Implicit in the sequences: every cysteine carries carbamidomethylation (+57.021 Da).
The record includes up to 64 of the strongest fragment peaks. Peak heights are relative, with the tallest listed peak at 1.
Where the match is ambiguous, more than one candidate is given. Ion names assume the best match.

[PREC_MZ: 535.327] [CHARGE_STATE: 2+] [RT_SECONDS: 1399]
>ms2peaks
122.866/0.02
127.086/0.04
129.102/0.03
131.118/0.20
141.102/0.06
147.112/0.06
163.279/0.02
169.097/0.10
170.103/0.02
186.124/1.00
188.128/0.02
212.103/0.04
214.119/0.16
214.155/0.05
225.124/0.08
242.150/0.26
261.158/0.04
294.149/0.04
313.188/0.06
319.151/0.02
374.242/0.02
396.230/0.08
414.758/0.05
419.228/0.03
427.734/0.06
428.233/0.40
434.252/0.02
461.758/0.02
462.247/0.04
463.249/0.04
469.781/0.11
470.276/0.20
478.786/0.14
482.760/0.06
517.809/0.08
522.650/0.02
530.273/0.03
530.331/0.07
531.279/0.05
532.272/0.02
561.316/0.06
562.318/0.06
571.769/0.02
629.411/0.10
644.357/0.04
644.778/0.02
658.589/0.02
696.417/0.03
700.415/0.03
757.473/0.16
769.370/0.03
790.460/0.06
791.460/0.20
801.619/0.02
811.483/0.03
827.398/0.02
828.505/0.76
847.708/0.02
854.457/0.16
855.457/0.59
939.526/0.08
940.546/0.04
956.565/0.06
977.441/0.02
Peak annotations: 147.112 = y1 +K; 261.158 = y3 +GG; 374.242 = y4 +I; 629.411 = y6 +VR; 757.473 = y7 +Q; 828.505 = y8 +A; 414.758 = y8^2; 956.565 = y9 +Q; 478.786 = y9^2; 242.150 = b2 +LQ; 313.188 = b3 +A; 696.417 = b6 +QVR; 129.102 = y1-18; 186.124 = y2-18; 811.483 = y8-17; 939.526 = y9-17; 470.276 = y9-17^2; 225.124 = b2-17; 214.155 = a2
Top candidate: LQAQVRIGGK [0.99]
Monoisotopic mass: 1068.6404 Da

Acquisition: This one is from Homo sapiens. Proteins were digested with trypsin. Spectra were acquired by HCD fragmentation.